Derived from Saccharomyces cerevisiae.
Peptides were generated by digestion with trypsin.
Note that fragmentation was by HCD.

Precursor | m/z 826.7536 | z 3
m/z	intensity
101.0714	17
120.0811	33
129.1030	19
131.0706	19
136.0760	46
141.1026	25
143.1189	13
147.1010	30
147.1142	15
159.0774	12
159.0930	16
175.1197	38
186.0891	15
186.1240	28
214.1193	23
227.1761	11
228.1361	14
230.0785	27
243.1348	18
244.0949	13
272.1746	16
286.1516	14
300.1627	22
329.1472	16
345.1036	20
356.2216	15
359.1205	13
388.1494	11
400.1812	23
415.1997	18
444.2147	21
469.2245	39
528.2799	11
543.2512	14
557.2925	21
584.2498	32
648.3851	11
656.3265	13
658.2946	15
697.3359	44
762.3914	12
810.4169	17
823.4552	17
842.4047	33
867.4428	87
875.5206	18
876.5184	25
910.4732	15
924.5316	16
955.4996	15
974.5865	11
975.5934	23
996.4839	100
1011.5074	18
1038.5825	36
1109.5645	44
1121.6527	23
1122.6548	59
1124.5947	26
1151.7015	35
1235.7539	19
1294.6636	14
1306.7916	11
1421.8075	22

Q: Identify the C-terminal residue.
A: R, arginine.

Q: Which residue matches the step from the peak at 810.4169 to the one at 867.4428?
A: Peak-to-peak difference 57.0259; matches glycine (G), residue mass 57.0215.

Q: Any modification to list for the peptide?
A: No, none.

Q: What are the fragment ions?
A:
  101.0714 imm. Q
  136.0760 imm. Y
  159.0930 imm. W
  175.1197 y(1)+
  272.1746 a(2)+
  359.1205 DQD internal
  415.1997 b(3)+
  469.2245 y(3)+
  543.2512 b(4)+
  584.2498 y(4)+
  658.2946 b(5)+
  697.3359 y(5)+
  762.3914 y(14)++
  810.4169 y(6)+
  842.4047 b(7)+
  867.4428 y(7)+
  955.4996 b(8)+
  996.4839 y(8)+
  1109.5645 y(9)+
  1294.6636 y(11)+

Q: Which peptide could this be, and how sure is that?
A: LWDQDIAIAGTGQIEGLLDYMR, firm, 99%

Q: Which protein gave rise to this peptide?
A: Cytochrome b-c1 complex subunit 1, mitochondrial (COR1, P07256), residues 426 to 447.